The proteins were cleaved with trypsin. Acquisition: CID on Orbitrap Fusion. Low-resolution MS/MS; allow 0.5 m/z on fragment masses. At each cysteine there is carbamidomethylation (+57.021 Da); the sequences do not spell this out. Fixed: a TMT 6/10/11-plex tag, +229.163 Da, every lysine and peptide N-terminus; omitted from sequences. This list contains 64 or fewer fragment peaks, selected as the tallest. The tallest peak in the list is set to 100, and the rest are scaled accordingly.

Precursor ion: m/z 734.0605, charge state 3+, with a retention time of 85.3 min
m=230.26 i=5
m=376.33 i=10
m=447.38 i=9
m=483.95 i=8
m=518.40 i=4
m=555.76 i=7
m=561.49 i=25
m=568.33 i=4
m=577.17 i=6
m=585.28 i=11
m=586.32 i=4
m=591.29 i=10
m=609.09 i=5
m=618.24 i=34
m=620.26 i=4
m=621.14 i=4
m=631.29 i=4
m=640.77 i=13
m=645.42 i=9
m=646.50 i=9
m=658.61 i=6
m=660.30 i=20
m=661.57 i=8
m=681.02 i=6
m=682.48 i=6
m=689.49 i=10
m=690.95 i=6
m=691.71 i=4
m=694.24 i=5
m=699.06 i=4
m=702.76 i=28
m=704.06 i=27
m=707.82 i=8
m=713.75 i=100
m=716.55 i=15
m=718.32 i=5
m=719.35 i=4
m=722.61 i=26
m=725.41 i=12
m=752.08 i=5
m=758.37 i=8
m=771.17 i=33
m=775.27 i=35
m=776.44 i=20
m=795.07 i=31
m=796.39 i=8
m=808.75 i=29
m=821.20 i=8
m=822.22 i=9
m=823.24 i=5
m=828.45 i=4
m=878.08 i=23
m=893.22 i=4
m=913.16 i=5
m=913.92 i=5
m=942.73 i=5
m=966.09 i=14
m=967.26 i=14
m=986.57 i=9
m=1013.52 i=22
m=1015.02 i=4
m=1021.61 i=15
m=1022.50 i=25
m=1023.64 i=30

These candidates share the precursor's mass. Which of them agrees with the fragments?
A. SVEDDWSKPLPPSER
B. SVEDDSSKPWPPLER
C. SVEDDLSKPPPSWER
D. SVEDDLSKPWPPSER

The answer is A, SVEDDWSKPLPPSER.

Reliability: near certain
Marked peaks:
m/z 585.28: y(5)
m/z 586.32: y(5) isotope
m/z 620.26: y(9)++
m/z 660.30: b(4)
m/z 713.75: y(10)++
m/z 752.08: b(9)++
m/z 771.17: y(11)++
m/z 775.27: b(5)
m/z 776.44: b(5) isotope
m/z 808.75: b(10)++
m/z 828.45: y(12)++
m/z 942.73: y(14)++
m/z 1013.52: b(14)++